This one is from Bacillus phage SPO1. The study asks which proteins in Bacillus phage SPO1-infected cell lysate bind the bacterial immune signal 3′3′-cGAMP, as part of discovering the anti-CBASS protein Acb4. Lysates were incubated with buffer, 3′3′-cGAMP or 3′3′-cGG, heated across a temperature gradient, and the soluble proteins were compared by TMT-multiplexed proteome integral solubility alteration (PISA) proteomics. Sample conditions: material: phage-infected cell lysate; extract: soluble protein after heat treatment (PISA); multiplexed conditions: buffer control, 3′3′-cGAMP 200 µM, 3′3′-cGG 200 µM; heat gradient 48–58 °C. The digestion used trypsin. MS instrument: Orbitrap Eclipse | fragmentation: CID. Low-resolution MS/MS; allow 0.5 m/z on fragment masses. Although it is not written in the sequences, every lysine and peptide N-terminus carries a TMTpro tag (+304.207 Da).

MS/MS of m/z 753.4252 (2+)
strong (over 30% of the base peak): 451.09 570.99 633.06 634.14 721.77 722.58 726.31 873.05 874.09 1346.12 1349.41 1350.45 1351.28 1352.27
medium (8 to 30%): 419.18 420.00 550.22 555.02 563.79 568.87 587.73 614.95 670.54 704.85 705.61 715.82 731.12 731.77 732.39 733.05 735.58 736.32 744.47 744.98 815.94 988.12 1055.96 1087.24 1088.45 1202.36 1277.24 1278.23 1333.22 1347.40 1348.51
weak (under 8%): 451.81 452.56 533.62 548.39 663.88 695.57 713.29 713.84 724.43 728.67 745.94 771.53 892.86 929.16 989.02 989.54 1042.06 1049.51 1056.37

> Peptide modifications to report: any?
Modifications to report: none.

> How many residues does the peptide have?
A total of 8 residues.

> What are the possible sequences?
NVDGTTYK (prob. 0.95)

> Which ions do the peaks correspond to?
633.06 b3, 873.05 y5, 451.09 y1, 744.47 p-H2O²⁺, 419.18 b1, 988.12 y6, 614.95 b3-H2O, 1087.24 y7, 989.02 y6 M+1

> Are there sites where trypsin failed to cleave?
No.

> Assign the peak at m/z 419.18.
Identity of m/z 419.18: b1 - the first residue (N), charge 1+.

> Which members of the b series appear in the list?
b1 and b3.